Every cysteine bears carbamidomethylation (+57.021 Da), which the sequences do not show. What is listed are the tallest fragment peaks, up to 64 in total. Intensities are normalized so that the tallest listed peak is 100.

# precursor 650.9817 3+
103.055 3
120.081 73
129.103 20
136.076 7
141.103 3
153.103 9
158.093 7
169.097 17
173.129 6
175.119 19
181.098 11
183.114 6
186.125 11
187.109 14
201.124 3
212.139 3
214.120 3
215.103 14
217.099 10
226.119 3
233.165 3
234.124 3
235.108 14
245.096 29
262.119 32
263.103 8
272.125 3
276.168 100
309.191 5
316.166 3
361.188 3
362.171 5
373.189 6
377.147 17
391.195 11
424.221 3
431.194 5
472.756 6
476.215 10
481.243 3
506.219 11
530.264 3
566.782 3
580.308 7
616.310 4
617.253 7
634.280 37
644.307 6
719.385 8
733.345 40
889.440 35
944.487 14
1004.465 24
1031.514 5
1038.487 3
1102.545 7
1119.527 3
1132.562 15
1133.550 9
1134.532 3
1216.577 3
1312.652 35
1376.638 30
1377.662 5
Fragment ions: 175.119 [y1]; 276.168 [y2]; 391.195 [y3]; 506.219 [y4]; 634.280 [y5]; 733.345 [y6]; 889.440 [y8]; 1004.465 [y9]; 1132.562 [y10]; 566.782 [y10^2]; 1376.638 [y12]; 215.103 [b2]; 362.171 [b3]; 476.215 [b4]; 1119.527 [b10]; 158.093 [y1-17]; 373.189 [y3-18]; 617.253 [y5-17]; 1312.652 [y12-64]; 187.109 [a2]; 186.125 [int(NV-28)]; 214.120 [int(NV)]; 217.099 [int(PM[Oxidation]-28)]; 234.124 [int(FN-28)]; 235.108 [int(DF-28)]; 245.096 [int(PM[Oxidation])]; 262.119 [int(FN)]; 263.103 [int(DF)]; 272.125 [int(DGV)]; 361.188 [int(FNV)]; 377.147 [int(DFN)]; 644.307 [int(PM[Oxidation]KDGV)]; 120.081 [Imm-F]
Proposed peptide: VDFNVPM[Oxidation]KDGVVQDDTR
Chance of being right: 0.99
Modified residues: oxidation on M7 | Chemical formula: C82H131N23O30S | Theoretical neutral mass: 1949.9153 Da | Error: +4.1 ppm | Explained intensity: 77% | Bond coverage: 14 of 16 | Neutral mass: 1949.923 Da | Order not shown by the fragments: V1-D2, P6-M7

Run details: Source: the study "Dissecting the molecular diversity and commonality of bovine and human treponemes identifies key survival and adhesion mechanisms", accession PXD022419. Sample conditions: material: cell pellet. Peptides were produced with trypsin as the protease. The instrument in this experiment was Q Exactive.